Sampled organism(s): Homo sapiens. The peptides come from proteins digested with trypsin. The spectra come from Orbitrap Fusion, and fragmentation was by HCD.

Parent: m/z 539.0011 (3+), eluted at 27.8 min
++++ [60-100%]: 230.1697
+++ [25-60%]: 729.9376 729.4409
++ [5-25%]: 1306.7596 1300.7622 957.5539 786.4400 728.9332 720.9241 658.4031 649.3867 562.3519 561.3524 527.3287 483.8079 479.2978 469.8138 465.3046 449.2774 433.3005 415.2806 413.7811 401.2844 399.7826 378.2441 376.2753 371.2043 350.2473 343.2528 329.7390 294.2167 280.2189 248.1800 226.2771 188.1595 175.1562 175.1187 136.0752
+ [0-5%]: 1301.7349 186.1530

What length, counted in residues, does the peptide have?
Its length is 7 residues.

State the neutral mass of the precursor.
Computed: 1613.981 Da. Method: (m/z − 1.00728) × 3.

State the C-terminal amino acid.
Residue: lysine (K).

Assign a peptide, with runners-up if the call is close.
[TMT6plex]-K[TMT6plex]LEHSWK[TMT6plex], 99%

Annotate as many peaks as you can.
230.1697 [cleaved tag] | 294.2167 [b1++] | 376.2753 [y1] | 415.2806 [b3++] | 483.8079 [b4++] | 527.3287 [b5++] | 562.3519 [y2] | 649.3867 [y3] | 786.4400 [y4]

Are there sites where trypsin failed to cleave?
1 in total, after K1.

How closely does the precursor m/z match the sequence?
We calculate m/z 539.0027, so the error is -2.9 ppm.

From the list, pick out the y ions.
y1, y2, y3 and y4.

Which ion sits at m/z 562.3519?
The signal at m/z 562.3519 corresponds to y2, namely the last 2 residues (WK), charge 1+.